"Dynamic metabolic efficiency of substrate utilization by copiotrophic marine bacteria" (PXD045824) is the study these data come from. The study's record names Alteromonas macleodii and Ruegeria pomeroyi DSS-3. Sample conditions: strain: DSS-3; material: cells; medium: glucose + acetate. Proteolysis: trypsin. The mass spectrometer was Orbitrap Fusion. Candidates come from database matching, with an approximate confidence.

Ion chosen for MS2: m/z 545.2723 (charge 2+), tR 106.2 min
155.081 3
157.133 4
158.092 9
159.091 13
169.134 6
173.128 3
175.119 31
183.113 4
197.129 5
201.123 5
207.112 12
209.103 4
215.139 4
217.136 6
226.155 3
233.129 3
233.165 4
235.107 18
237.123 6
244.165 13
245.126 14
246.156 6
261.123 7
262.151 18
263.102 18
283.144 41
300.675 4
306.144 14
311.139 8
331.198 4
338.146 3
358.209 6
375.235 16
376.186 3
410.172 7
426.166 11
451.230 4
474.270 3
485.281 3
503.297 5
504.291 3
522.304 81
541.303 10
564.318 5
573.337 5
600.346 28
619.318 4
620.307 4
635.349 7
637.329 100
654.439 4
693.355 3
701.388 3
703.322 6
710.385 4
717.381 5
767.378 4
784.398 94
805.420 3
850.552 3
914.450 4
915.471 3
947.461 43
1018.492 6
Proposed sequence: AAYFDFLSR
Assignment confidence: 99%
Alternatives: none found
PTMs: none
Formula: C52H72N12O14
Monoisotopic mass: 1088.5291 Da
Matched intensity: 74%
Bonds covered: 8 of 8
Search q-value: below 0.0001
Protein match: DNA mismatch repair protein MutL (mutL, Q5LN50)
Observed mass: 1088.530 Da
Assigned peaks:
ion	m/z
y1	175.119
y2	262.151
y3	375.235
y4	522.304
y5	637.329
y6	784.398
y7	947.461
y8	1018.492
b3	306.144
y1-NH3	158.092
y2-NH3	245.126
y3-NH3	358.209
y4-H2O	504.291
y5-H2O	619.318
y5-NH3	620.307
y6-NH3	767.378
int LS-CO	173.128
int LS-H2O	183.113
int LS	201.123
int AY-CO	207.112
int AY	235.107
int FD	263.102
int YF-CO	283.144
int YF	311.139
int DFL	376.186
int FDF	410.172
int YFD	426.166